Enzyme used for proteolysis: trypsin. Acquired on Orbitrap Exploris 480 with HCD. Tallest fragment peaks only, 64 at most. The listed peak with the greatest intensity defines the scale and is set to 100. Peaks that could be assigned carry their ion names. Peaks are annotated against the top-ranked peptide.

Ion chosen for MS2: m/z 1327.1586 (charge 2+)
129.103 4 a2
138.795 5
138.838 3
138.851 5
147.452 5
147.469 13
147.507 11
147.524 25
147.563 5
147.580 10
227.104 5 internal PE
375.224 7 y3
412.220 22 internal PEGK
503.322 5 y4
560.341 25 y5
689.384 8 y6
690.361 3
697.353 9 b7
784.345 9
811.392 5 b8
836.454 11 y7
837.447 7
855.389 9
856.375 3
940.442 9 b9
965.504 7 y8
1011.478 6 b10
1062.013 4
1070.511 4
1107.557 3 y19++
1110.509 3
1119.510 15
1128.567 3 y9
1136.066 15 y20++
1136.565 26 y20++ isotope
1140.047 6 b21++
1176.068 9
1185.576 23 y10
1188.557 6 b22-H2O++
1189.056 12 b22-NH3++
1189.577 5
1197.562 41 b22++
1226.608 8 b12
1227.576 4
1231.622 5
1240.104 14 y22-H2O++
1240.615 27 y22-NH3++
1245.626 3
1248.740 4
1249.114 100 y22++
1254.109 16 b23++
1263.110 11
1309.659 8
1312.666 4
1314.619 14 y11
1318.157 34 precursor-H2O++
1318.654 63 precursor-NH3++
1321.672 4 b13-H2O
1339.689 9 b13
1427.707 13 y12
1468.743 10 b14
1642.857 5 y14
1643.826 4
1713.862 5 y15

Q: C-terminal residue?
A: K, that is, lysine.

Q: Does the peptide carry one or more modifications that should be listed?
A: None.

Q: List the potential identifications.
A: GVPEGKENEASKIEGYEFEGKDLK
How sure: confident

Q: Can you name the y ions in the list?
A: y3, y4, y5, y6, y7, y8, y9, y10, y11, y12, y14, y15, y19, y20 and y22.

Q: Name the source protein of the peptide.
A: Type-2 serine--tRNA ligase (serS, O30520, Methanococcus maripaludis), residues 36 to 59.

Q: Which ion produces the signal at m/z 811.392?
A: m/z 811.392 = b8; the first 8 residues (GVPEGKEN), charge 1+.

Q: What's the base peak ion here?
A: The peak at m/z 1249.114 belongs to y22++, i.e. the last 22 residues (PEGKENEASKIEGYEFEGKDLK), charge 2+.